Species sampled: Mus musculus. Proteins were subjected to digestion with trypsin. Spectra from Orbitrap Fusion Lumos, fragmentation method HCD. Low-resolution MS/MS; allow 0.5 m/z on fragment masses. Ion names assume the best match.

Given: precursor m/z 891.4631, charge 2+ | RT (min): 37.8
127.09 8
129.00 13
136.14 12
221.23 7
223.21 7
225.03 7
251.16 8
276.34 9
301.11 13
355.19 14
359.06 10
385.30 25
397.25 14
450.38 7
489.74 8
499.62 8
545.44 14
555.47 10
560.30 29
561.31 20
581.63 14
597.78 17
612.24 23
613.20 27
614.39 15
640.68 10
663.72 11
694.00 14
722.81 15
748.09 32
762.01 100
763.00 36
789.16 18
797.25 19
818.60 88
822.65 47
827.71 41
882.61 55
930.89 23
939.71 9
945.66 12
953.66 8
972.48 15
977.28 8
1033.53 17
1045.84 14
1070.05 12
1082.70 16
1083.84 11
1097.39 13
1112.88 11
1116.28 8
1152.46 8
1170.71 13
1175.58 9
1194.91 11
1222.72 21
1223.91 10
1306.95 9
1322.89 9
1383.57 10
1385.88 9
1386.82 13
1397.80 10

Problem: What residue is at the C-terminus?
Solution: K (lysine).

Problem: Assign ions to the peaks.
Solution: 762.01 b12 2+; 818.60 b13 2+; 882.61 prec-H2O 2+; 748.09 y12-H2O 2+; 560.30 y4; 613.20 b5; 385.30 b3; 1222.72 b10; 972.48 b8; 614.39 b5 isotope; 397.25 y3; 136.14 imm. Y; 555.47 b9 2+; 1223.91 b10 isotope; 1397.80 y11; 1152.46 y9-NH3

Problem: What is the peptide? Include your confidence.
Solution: RIDLDTEEHIYHLK
Assignment confidence: confident, 99%

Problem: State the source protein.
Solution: Oxysterol-binding protein-related protein 6 (Osbpl6, Q8BXR9), residues 149 to 162.

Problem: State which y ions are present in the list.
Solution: y3, y4 and y11.

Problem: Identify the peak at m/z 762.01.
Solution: m/z: 762.01 | Ion: b12 2+ | Description: the first 12 residues (RIDLDTEEHIYH), charge 2+